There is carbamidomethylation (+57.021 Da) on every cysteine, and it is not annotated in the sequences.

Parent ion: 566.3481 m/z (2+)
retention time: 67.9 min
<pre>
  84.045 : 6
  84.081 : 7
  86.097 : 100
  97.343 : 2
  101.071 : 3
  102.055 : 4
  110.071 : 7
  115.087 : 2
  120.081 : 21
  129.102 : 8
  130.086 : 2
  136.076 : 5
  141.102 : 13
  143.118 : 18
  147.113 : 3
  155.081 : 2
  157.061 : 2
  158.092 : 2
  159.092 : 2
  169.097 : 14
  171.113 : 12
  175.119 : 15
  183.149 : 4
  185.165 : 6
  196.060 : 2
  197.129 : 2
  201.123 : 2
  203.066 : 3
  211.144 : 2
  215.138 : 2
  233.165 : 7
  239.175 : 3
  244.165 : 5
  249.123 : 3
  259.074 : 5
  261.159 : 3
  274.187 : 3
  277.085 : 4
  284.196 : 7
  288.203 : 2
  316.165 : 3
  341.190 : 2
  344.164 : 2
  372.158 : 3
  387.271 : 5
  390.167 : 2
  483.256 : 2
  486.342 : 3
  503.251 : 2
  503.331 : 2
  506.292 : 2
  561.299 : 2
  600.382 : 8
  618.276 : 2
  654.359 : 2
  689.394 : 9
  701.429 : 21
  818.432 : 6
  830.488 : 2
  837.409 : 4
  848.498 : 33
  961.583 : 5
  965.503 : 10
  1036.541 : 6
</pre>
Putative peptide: GLIFTNVLVR 99%
Elemental formula: C53H90N14O13
Bond coverage: 8 of 9
Measured neutral mass: 1130.682 Da
Stretches of unproven order: G1-L2
What each peak is:
- 86.097: Imm-L/I
- 120.081: Imm-F
- 143.118: a2
- 158.092: y1-NH3
- 171.113: b2
- 175.119: y1
- 233.165: internal-IF-CO
- 249.123: internal-FT
- 261.159: internal-IF
- 274.187: y2
- 284.196: b3
- 387.271: y3
- 486.342: y4
- 600.382: y5
- 701.429: y6
- 830.488: y7-H2O
- 848.498: y7
- 961.583: y8

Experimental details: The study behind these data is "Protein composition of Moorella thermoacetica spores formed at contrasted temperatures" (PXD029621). Taxonomy: Moorella thermoacetica ATCC 39073. Sample details: strain: ATCC 39073; material: spores; treatment: sporulation at 55 °C; medium: meat liver agar; extract: total spore protein extract. For digestion, trypsin was used. How were the spectra acquired? On Exactive Plus, using HCD.